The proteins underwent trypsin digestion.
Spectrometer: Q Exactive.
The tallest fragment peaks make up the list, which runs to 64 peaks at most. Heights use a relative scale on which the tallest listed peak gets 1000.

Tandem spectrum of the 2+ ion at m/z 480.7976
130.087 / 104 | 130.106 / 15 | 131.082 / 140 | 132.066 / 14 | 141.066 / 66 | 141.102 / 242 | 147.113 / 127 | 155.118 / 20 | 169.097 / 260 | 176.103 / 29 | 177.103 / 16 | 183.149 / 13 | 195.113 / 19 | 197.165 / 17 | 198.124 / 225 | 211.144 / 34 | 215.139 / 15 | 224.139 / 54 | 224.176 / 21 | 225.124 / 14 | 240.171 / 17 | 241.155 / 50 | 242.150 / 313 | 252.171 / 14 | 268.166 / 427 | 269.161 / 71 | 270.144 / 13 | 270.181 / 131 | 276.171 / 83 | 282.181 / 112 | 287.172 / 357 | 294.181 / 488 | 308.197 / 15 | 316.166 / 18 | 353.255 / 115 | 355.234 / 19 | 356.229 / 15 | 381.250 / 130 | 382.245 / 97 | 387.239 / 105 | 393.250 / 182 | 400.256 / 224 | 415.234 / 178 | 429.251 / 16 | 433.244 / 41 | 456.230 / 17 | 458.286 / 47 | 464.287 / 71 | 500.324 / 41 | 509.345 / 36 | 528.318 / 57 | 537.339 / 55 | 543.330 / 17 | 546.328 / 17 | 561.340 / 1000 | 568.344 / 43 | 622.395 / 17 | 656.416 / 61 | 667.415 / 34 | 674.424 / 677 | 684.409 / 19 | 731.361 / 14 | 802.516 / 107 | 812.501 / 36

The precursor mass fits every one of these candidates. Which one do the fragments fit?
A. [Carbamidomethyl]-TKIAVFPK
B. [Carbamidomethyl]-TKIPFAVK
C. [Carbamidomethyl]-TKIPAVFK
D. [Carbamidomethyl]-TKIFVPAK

C, peptide [Carbamidomethyl]-TKIPAVFK. Matching the b and y ions to the spectrum gives 6 for A, 7 for B, 11 for C and 6 for D.

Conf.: strong, 85%
Peak assignments: y5 561.340; y6 674.424; y2 294.181; PAV internal 268.166; b2 287.172; PA internal 169.097; PA-CO internal 141.102; b3 400.256; y3 393.250; PAVF internal 415.234; a1 131.082; IPAV internal 381.250; y1 147.113; IPA internal 282.181; y7 802.516; y1-NH3 130.087; b3-H2O 382.245; y2-H2O 276.171; b2-H2O 269.161; y4 464.287; b5 568.344; b6 667.415; IP internal 211.144; IP-CO internal 183.149; b2-NH3 270.144